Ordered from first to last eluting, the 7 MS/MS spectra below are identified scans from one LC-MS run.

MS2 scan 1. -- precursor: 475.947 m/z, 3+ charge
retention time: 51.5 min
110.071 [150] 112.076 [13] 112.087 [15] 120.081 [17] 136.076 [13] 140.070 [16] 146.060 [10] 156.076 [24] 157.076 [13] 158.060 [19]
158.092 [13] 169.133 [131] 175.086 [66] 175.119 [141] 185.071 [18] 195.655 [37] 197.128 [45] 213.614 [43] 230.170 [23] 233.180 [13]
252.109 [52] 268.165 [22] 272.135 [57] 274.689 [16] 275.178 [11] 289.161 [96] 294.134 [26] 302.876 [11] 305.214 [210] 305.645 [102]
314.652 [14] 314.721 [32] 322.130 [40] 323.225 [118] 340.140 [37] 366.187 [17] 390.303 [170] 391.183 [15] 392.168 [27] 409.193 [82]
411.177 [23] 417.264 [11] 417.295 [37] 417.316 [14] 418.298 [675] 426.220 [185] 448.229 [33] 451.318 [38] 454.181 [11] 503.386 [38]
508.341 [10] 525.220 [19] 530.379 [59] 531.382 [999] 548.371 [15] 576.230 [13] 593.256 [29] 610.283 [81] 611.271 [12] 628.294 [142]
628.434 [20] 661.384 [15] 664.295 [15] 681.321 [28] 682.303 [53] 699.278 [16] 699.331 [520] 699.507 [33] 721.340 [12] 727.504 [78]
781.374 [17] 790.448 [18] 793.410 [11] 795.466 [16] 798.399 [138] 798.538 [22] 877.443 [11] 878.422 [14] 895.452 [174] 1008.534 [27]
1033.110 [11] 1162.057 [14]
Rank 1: [+304.2071]-ILPVAW[+15.9949]HNR
ID confidence: 90%
Competing matches: none close
Annotated peaks: 175.12 y1; 289.16 y2; 426.22 y3; 213.61 y3(2+); 628.29 y4; 314.65 y4(2+); 699.33 y5; 798.40 y6; 895.45 y7; 448.23 y7(2+); 1008.53 y8; 418.30 b1; 531.38 b2; 628.43 b3; 727.50 b4; 798.54 b5; 158.09 y1-17; 272.14 y2-17; 409.19 y3-17; 610.28 y4-18; 611.27 y4-17; 682.30 y5-17; 781.37 y6-17; 878.42 y7-17; 390.30 a1; 503.39 a2; 699.51 a4; 169.13 internal PV-28; 197.13 internal PV; 252.11 internal HN; 268.17 internal PVA; 340.14 internal W[+15.9949]H; 411.18 internal AW[+15.9949]H; 454.18 internal W[+15.9949]HN; 525.22 internal AW[+15.9949]HN; 721.34 internal PVAW[+15.9949]HN; 110.07 immonium H; 112.09 immonium R-17; 305.21 intact tag

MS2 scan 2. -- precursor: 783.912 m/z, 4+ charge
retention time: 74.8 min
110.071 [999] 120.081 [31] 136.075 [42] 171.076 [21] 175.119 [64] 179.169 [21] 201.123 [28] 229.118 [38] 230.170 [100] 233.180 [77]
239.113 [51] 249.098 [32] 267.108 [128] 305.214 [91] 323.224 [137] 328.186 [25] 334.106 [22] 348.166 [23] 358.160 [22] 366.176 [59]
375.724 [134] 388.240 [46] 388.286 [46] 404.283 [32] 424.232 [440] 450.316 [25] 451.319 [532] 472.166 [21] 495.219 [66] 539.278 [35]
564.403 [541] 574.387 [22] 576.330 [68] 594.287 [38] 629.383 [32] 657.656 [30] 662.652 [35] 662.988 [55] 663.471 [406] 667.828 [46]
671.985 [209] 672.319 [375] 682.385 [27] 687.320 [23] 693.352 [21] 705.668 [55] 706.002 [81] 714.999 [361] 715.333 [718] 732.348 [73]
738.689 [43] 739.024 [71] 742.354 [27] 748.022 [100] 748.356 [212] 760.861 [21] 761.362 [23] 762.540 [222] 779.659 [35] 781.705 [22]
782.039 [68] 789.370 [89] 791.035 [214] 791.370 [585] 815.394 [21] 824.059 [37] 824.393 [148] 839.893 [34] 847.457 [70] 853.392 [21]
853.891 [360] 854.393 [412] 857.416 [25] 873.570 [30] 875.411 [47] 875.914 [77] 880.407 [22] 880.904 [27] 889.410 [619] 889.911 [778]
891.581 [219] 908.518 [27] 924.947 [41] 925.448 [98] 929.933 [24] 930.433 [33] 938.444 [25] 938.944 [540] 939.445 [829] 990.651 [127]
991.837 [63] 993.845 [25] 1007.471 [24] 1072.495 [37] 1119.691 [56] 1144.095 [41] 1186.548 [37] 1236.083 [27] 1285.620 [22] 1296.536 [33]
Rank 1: [+304.2071]-VGDRN[+0.9840]TEQEEGGEAVHEVEVVIK[+304.2071]
ID confidence: 99%
Competing matches: none close
Annotated peaks: 451.32 y1; 564.40 y2; 663.47 y3; 762.54 y4; 891.58 y5; 990.65 y6; 1119.69 y7; 404.28 b1; 576.33 b3; 847.46 b5; 424.23 b5(2+); 539.28 b7(2+); 667.83 b9(2+); 732.35 b10(2+); 760.86 b11(2+); 789.37 b12(2+); 853.89 b13(2+); 889.41 b14(2+); 938.94 b15(2+); 1007.47 b16(2+); 671.99 b16(3+); 715.00 b17(3+); 748.02 b18(3+); 791.04 b19(3+); 824.06 b20(3+); 873.57 y5-18; 880.41 b14-18(2+); 880.90 b14-17(2+); 929.93 b15-18(2+); 930.43 b15-17(2+); 779.66 precursor-17(4+); 201.12 internal EV-28; 229.12 internal EV; 239.11 internal HE-28; 249.10 internal HE-18; 267.11 internal HE; 328.19 internal VEV; 348.17 internal VHE-18; 358.16 internal EVE; 366.18 internal VHE; 495.22 internal HEVE; 110.07 immonium H; 305.21 intact tag; 672.32 b16(3+)+i; 715.33 b17(3+)+i; 748.36 b18(3+)+i; 761.36 b11(2+)+i; 791.37 b19(3+)+i; 854.39 b13(2+)+i; 889.91 b14(2+)+i; 939.45 b15(2+)+i

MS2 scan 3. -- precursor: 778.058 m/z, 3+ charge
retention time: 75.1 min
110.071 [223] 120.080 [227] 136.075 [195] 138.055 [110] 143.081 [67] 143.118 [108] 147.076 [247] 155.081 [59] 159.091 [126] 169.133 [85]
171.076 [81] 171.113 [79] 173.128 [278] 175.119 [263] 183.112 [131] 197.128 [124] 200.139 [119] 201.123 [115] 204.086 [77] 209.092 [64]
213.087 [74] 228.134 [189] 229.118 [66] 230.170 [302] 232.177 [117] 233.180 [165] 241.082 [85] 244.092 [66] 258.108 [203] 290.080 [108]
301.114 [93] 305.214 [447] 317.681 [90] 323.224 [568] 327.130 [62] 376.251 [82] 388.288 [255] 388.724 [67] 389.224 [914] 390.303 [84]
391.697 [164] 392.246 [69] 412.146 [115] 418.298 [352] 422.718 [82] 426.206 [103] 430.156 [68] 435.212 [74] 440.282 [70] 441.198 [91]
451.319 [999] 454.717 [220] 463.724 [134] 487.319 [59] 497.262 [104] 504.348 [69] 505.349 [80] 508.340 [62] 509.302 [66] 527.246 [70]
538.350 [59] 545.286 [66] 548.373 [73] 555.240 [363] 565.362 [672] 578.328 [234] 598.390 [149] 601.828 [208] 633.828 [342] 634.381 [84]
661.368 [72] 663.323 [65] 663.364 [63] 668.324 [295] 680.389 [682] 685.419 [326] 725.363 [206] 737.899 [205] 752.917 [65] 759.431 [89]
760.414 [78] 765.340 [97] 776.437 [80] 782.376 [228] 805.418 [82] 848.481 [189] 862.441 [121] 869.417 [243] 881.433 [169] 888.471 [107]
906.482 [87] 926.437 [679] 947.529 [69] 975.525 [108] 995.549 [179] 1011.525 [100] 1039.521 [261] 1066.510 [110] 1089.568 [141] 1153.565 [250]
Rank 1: [+304.2071]-LC[+57.0215]M[+15.9949]GSGLNLC[+57.0215]EPN[+0.9840]NK[+304.2071]
ID confidence: 95%
Competing matches: none close
Annotated peaks: 451.32 y1; 565.36 y2; 680.39 y3; 389.22 y4(2+); 906.48 y5; 1066.51 y6; 418.30 b1; 578.33 b2; 725.36 b3; 869.42 b5; 926.44 b6; 1039.52 b7; 1153.57 b8; 663.36 y3-17; 759.43 y4-18; 760.41 y4-17; 888.47 y5-18; 661.37 b3-64; 805.42 b5-64; 862.44 b6-64; 975.53 b7-64; 1089.57 b8-64; 390.30 a1; 1011.53 a7; 327.13 internal PN[+0.9840]N; 305.21 intact tag

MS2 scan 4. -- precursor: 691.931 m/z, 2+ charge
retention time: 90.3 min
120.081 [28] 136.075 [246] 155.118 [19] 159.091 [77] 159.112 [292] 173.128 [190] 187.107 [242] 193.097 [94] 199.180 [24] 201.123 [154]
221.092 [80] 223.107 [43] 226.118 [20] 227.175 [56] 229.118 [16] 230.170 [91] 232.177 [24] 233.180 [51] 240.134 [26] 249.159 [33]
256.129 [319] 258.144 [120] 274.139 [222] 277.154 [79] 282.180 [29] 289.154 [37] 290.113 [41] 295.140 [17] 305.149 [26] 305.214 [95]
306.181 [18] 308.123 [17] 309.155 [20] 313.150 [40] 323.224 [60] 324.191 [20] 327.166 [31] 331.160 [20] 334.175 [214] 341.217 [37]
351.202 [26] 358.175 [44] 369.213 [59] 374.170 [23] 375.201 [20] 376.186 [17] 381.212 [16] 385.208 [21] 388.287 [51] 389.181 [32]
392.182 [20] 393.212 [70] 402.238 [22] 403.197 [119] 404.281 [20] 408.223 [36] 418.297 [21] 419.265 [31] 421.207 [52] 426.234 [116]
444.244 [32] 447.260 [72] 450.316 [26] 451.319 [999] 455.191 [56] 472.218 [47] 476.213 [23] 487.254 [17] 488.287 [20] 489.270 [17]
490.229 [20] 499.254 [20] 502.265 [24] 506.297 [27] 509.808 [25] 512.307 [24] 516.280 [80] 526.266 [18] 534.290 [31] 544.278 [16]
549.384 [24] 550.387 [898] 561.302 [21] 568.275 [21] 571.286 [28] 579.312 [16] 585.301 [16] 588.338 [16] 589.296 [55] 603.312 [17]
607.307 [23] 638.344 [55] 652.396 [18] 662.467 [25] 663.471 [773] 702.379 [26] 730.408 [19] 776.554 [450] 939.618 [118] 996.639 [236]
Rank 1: SVSIGYLLVK[+304.2071]
ID confidence: 99%
Competing matches: none close
Annotated peaks: 451.32 y1; 550.39 y2; 663.47 y3; 776.55 y4; 939.62 y5; 996.64 y6; 187.11 b2; 274.14 b3; 444.24 b5; 607.31 b6; 256.13 b3-18; 369.21 b4-18; 426.23 b5-18; 589.30 b6-18; 702.38 b7-18; 159.11 a2; 579.31 a6; 173.13 internal SI-28; 193.10 internal GY-28; 199.18 internal LL-28; 201.12 internal SI; 221.09 internal GY; 227.18 internal LL; 240.13 internal SIG-18; 249.16 internal YL-28; 258.14 internal SIG; 277.15 internal YL; 334.18 internal IGY; 421.21 internal SIGY; 447.26 internal IGYL; 136.08 immonium Y; 305.21 intact tag

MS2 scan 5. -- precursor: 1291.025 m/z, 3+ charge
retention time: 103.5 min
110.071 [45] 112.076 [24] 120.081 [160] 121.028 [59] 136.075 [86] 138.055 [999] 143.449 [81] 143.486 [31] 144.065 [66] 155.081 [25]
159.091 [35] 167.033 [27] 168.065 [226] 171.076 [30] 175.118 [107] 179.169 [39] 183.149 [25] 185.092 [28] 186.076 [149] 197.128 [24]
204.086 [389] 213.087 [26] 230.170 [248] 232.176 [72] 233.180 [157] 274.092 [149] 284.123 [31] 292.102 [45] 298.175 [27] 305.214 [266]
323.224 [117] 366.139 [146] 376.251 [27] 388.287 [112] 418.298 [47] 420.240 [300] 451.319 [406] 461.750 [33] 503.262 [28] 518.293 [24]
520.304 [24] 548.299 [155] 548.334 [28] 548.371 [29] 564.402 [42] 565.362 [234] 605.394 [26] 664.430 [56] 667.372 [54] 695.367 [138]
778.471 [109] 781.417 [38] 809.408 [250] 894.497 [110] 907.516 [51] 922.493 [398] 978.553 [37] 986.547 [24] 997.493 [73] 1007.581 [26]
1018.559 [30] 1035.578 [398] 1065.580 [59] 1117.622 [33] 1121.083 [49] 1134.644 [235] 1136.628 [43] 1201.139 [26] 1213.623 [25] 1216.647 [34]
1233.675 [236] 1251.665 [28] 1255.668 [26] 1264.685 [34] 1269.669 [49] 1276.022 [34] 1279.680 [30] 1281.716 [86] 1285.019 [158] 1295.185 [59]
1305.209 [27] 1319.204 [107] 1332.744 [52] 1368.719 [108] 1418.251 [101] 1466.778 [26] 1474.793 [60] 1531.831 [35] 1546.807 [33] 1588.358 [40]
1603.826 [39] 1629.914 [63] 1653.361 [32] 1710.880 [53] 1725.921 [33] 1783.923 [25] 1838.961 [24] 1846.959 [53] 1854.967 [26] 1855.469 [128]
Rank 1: [+304.2071]-DQFNLIVFSTEATQWRPSLVPASAENVNK[+304.2071] at M+1
ID confidence: 99%
Competing matches: none close
Annotated peaks: 451.32 y1; 565.36 y2; 664.43 y3; 778.47 y4; 907.52 y5; 978.55 y6; 1065.58 y7; 1136.63 y8; 1233.68 y9; 1332.74 y10; 1629.91 y13; 986.55 y15(2+); 1201.14 y19(2+); 1251.67 y20(2+); 1295.19 y21(2+); 1368.72 y22(2+); 1418.25 y23(2+); 1474.79 y24(2+); 1588.36 y26(2+); 1725.92 y28(2+); 420.24 b1; 548.30 b2; 695.37 b3; 809.41 b4; 922.49 b5; 1035.58 b6; 1134.64 b7; 1281.72 b8; 1121.08 b16(2+); 1269.67 b19(2+); 1319.20 b20(2+); 1546.81 b25(2+); 1603.83 b26(2+); 1653.36 b27(2+); 548.33 y2-17; 1216.65 y9-17; 1018.56 b6-17; 1117.62 b7-17; 1264.69 b8-17; 520.30 a2; 667.37 a3; 781.42 a4; 894.50 a5; 1007.58 a6; 1285.02 precursor-17(3+); 185.09 internal PS; 197.13 internal VP; 298.18 internal PSL; 503.26 internal QFNL; 120.08 immonium F; 159.09 immonium W; 305.21 intact tag

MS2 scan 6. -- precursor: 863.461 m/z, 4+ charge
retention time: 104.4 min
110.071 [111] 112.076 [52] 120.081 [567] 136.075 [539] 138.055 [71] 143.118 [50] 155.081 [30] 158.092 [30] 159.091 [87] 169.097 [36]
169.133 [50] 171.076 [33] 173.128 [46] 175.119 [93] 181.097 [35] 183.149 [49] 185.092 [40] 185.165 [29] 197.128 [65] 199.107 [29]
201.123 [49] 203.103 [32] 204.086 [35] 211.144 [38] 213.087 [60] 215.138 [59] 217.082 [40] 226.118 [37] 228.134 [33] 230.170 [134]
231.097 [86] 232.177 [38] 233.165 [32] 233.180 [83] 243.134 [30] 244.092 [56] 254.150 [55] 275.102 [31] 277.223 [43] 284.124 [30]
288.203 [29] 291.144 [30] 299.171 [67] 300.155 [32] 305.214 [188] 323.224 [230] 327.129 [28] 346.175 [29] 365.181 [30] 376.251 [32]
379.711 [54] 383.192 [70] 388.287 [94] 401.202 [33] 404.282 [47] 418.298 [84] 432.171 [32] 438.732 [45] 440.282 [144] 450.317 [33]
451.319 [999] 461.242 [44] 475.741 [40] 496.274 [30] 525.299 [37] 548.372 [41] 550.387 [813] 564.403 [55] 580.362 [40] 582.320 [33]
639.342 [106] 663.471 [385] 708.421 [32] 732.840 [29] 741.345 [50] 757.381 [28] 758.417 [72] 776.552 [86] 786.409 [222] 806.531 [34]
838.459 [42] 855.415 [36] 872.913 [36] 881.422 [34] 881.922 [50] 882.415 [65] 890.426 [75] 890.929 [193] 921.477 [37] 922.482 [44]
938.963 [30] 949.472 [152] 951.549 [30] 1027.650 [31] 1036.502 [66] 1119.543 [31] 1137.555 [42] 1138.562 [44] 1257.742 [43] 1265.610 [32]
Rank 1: [+304.2071]-YGGGFYSTQDTINAIEGLTEYSLLVK[+304.2071] at M+3
ID confidence: 90%
Competing matches: none close
Annotated peaks: 451.32 y1; 550.39 y2; 663.47 y3; 776.55 y4; 525.30 b2; 582.32 b3; 639.34 b4; 786.41 b5; 949.47 b6; 1036.50 b7; 1137.56 b8; 1265.61 b9; 1119.54 b8-18; 440.28 a1; 758.42 a5; 921.48 a6; 173.13 internal SL-28; 197.13 internal TI-18; 201.12 internal SL; 203.10 internal TE-28; 213.09 internal TE-18; 215.14 internal TI; 217.08 internal DT; 228.13 internal IN; 231.10 internal TE; 243.13 internal IE; 244.09 internal QD; 299.17 internal INA; 300.16 internal IEG; 401.20 internal EGLT; 432.17 internal STQD; 120.08 immonium F; 136.08 immonium Y; 305.21 intact tag; 922.48 a6+i; 1138.56 b8+i

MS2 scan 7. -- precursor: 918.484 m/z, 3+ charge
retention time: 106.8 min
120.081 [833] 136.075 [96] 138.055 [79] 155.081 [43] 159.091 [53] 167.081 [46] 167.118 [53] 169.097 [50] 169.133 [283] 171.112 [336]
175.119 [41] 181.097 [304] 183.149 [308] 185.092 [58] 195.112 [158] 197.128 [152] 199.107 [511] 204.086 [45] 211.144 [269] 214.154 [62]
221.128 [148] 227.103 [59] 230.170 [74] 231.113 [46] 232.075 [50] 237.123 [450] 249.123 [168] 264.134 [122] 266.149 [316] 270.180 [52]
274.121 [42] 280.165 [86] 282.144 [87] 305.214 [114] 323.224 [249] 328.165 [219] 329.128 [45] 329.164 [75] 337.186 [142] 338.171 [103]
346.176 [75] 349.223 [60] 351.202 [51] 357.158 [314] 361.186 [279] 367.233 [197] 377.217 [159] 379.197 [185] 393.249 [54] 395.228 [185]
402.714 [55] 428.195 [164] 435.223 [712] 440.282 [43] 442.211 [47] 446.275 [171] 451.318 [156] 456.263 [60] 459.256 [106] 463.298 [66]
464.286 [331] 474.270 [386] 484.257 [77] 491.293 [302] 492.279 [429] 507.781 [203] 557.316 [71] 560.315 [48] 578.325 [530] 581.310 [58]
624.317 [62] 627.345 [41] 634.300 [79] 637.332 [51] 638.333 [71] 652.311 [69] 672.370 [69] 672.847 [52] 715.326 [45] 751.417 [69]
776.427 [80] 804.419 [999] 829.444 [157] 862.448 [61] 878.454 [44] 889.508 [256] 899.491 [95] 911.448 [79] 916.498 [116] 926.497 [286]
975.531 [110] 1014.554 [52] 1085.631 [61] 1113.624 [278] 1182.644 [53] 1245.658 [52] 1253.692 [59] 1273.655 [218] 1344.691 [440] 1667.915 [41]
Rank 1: [+304.2071]-WSPELPVC[+57.0215]APIIC[+57.0215]PPPSIPTFA
ID confidence: 99%
Competing matches: none close
Annotated peaks: 237.12 y2; 338.17 y3; 435.22 y4; 829.44 y8; 926.50 y9; 491.29 b1; 578.33 b2; 804.42 b4; 1014.55 b6; 1113.62 b7; 1273.66 b8; 1344.69 b9; 1667.92 b12; 560.32 b2-18; 899.49 b5-18; 463.30 a1; 776.43 a4; 1085.63 a7; 1245.66 a8; 264.13 internal PPS-18; 282.14 internal PPS; 328.17 internal PTF-18; 329.13 internal C[+57.0215]AP; 346.18 internal PTF; 357.16 internal PVC[+57.0215]; 379.20 internal PPPS; 395.23 internal PPSI; 428.20 internal PVC[+57.0215]A; 442.21 internal C[+57.0215]API; 484.26 internal PIIC[+57.0215]; 492.28 internal PPPSI; 581.31 internal PIIC[+57.0215]P; 638.33 internal PVC[+57.0215]API; 120.08 immonium F; 159.09 immonium W; 305.21 intact tag

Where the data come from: Sample: Homo sapiens. Proteolytic enzyme: trypsin. The peptide ions were fragmented by HCD; the mass spectrometer was Orbitrap Exploris 480.